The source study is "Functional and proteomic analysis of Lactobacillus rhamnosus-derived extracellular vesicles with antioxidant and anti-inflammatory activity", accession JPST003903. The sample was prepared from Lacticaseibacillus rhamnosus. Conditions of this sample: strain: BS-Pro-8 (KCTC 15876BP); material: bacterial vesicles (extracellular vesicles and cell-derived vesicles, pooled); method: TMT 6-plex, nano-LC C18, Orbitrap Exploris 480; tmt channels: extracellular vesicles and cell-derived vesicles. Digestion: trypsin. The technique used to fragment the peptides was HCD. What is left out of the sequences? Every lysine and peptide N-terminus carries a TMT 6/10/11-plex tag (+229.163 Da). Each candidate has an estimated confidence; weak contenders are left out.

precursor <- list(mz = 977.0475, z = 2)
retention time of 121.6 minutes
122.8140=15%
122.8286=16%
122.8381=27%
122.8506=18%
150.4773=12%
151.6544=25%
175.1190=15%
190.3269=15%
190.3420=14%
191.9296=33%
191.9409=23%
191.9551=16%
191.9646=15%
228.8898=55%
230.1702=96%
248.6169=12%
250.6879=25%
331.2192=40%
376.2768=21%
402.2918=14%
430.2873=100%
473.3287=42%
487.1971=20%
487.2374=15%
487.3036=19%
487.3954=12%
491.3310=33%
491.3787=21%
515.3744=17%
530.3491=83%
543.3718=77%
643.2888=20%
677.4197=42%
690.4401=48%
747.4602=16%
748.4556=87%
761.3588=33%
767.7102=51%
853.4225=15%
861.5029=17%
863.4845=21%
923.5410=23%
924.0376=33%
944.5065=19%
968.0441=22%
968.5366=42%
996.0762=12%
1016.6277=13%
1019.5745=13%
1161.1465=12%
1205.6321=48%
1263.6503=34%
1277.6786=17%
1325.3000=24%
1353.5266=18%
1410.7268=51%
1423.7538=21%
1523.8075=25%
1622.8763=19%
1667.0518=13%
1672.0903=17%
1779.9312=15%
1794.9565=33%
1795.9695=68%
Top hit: TVIFGNGTADAFGPK [0.99]
Formula: C84[13C]8H143N19[15N]2O25; Calculated monoisotopic mass: 1952.0773 Da; Share of listed intensity explained: 53%; Bond coverage: 13 of 14; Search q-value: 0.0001; Order taken from the database: G7-T8
Identified fragments: 430.2873 (b2); 230.1702 (cleaved tag); 748.4556 (y5); 530.3491 (y3); 543.3718 (b3); 1410.7268 (y12); 1205.6321 (b10); 690.4401 (b4); 968.5366 (precursor-NH3++); 473.3287 (y2); 677.4197 (y4); 331.2192 (b1); 1263.6503 (y11); 1523.8075 (y13); 968.0441 (precursor-H2O++); 863.4845 (y6); 376.2768 (y1); 1423.7538 (b12); 1622.8763 (y14); 515.3744 (a3); 861.5029 (b6); 747.4602 (b5); 402.2918 (a2); 1019.5745 (b8)